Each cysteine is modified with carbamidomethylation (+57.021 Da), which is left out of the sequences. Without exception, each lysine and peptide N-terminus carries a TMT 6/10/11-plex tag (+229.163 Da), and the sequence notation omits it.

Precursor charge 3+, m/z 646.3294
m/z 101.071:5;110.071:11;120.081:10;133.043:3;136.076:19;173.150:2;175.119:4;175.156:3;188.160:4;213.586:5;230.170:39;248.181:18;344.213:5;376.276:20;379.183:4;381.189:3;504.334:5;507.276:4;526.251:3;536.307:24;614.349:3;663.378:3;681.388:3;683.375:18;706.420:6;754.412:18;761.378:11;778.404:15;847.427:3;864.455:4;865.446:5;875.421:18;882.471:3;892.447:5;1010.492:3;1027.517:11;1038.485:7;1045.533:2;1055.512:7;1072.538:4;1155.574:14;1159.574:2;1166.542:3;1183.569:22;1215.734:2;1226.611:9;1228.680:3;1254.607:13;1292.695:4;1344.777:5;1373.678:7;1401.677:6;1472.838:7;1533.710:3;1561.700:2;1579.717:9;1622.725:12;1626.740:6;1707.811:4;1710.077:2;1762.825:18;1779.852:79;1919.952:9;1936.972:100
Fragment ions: 101.071 is imm Q, 120.081 is imm F, 133.043 is imm C(cam), 136.076 is imm Y, 230.170 is cleaved tag, 344.213 is b1, 376.276 is y1, 381.189 is b4-NH3++, 507.276 is b2, 536.307 is y2, 663.378 is b3, 683.375 is y3, 754.412 is y4, 761.378 is b4-NH3, 778.404 is b4, 864.455 is a5, 865.446 is y5-NH3, 875.421 is b5-NH3, 882.471 is y5, 892.447 is b5, 1027.517 is a6, 1038.485 is b6-NH3, 1045.533 is y6, 1055.512 is b6, 1155.574 is a7, 1159.574 is y7, 1166.542 is b7-NH3, 1183.569 is b7, 1226.611 is a8, 1254.607 is b8, 1373.678 is a9, 1401.677 is b9, 1533.710 is a10, 1561.700 is b10, 1936.972 is p
Top hit: NYRDNYQAFCK [almost certain, 99%]
Chemical formula: C80[13C]8H131N21[15N]2O24S; Theoretical neutral mass: 1935.9667 Da; Matched intensity: 65%

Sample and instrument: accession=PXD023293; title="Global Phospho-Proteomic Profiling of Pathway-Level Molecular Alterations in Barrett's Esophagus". The specimen is from Homo sapiens. Proteolytic enzyme: trypsin. Tandem mass spectra were obtained on Q Exactive HF-X. The software merged each recognised isotope cluster into one peak at charge 1.